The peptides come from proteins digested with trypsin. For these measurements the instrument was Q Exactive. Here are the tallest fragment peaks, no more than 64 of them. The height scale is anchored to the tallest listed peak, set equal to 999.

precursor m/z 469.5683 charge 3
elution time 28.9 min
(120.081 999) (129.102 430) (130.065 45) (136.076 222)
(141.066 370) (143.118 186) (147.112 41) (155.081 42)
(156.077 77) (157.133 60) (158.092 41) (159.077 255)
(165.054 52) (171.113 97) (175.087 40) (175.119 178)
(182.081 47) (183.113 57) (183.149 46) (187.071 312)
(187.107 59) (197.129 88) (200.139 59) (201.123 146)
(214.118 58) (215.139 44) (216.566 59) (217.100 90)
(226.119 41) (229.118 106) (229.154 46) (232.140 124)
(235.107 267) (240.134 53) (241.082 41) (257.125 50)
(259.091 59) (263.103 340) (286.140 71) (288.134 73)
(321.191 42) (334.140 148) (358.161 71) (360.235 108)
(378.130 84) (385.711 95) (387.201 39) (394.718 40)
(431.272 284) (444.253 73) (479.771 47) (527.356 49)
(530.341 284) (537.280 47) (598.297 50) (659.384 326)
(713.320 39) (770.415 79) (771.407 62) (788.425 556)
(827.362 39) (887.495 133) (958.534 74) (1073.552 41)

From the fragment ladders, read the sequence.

Precursor m/z 469.5683, charge 3+, neutral mass 1405.683 Da.

y-ion series, C-terminus onward, starting at 19.018 (water plus a proton):
y1 175.119: +156.101 = R
y2 232.140: +57.021 = G
y3 360.235: +128.095 = K
y4 431.272: +71.037 = A
y5 530.341: +99.069 = V
y6 659.384: +129.043 = E
y7 788.425: +129.041 = E
y8 887.495: +99.070 = V
y9 958.534: +71.039 = A
y10 1073.552: +115.018 = D
What remains between the final y ion and the whole peptide (MH+)? 333.14 = possibly F + W (order not shown)

b series, N-terminal residue first, counted from a proton (1.007):
b? 187.071: +186.064 = possibly W, or A + D, or E + G (order not shown)
b? 334.140: +147.069 = F

From these steps alone: [186.064 Da]FDAVEEVAKGR.

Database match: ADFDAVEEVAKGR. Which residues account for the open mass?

- AD: calculated 186.064, observed 186.064
Calculated mass 1405.684 Da; observed 1405.683 Da.

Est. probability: 0.99
Matched peaks:
- imm F, 120.081
- AV-CO internal, 143.118
- y1-NH3, 158.092
- a2, 159.077
- AV internal, 171.113
- y1, 175.119
- b2, 187.071
- AK internal, 200.139
- VE-CO internal, 201.123
- VE internal, 229.118
- y2, 232.140
- DF-CO internal, 235.107
- EE-H2O internal, 241.082
- EE internal, 259.091
- DF internal, 263.103
- DAV internal, 286.140
- y6-H2O(2+), 321.191
- b3, 334.140
- VEE internal, 358.161
- y3, 360.235
- DFD internal, 378.130
- y7-H2O(2+), 385.711
- y7(2+), 394.718
- y4, 431.272
- y8(2+), 444.253
- y9(2+), 479.771
- y5, 530.341
- y10(2+), 537.280
- y6, 659.384
- y7-H2O, 770.415
- y7, 788.425
- y8, 887.495
- y9, 958.534
- y10, 1073.552